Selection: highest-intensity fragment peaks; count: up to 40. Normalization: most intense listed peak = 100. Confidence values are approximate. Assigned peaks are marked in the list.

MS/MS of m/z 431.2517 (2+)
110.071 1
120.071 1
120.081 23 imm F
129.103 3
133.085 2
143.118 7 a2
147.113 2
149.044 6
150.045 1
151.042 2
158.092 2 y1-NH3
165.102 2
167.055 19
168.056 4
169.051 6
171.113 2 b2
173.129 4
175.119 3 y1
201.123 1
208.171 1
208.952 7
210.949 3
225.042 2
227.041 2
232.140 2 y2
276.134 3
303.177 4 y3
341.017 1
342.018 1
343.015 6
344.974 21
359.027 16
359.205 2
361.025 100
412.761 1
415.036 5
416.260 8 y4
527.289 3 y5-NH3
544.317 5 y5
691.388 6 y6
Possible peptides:
  GLFQLAGR, 0.99
Modifications: none; Intensity explained: 22%; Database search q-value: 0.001; Measured neutral mass: 860.489 Da; Residues whose order the peaks leave open: G1-L2

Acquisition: Digest: trypsin. Precursors were fragmented using HCD; instrument: Q Exactive.